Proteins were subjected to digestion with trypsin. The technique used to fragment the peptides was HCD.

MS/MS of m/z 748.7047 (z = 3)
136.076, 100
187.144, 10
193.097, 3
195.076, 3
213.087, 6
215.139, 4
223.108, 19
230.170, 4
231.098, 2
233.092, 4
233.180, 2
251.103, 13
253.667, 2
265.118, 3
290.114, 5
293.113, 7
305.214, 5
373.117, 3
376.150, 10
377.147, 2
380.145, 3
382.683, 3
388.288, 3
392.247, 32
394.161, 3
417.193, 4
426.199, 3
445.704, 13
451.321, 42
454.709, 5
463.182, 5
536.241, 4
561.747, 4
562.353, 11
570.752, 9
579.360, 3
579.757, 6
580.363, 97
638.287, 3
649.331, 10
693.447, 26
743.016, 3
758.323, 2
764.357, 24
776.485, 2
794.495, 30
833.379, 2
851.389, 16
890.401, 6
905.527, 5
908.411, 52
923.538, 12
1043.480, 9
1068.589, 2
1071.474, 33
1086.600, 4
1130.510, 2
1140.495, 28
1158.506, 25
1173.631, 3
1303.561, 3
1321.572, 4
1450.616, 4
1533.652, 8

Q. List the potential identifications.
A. [TMTpro]-SPC[Carbamidomethyl]DSGYSYETIEK[TMTpro]
P(correct): 99%

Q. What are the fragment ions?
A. 451.321 (y1 +K[TMTpro]) | 580.363 (y2 +E) | 693.447 (y3 +I) | 794.495 (y4 +T) | 923.538 (y5 +E) | 1086.600 (y6 +Y) | 1173.631 (y7 +S) | 392.247 (b1 +[TMTpro]-S) | 649.331 (b3 +PC[Carbamidomethyl]) | 764.357 (b4 +D) | 851.389 (b5 +S) | 908.411 (b6 +G) | 1071.474 (b7 +Y) | 1158.506 (b8 +S) | 1321.572 (b9 +Y) | 1450.616 (b10 +E) | 562.353 (y2-H2O) | 776.485 (y4-H2O) | 905.527 (y5-H2O) | 1068.589 (y6-H2O) | 833.379 (b5-H2O) | 890.401 (b6-H2O) | 1140.495 (b8-H2O) | 1303.561 (b9-H2O) | 1533.652 (b11-H2O) | 1043.480 (a7) | 1130.510 (a8) | 187.144 (TI-CO internal) | 213.087 (ET-H2O internal) | 215.139 (TI internal) | 223.108 (YS-CO internal) | 231.098 (ET internal) | 233.092 (YS-H2O internal) | 251.103 (YS internal) | 265.118 (YE-CO internal) | 293.113 (YE internal) | 373.117 (PC[Carbamidomethyl]D internal) | 376.150 (YET-H2O internal) | 380.145 (SYE internal) | 394.161 (YET internal) | 136.076 (immonium Y) | 305.214 (cleaved tag)

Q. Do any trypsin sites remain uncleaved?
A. The peptide contains none.

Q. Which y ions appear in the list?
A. y1, y2, y3, y4, y5, y6 and y7.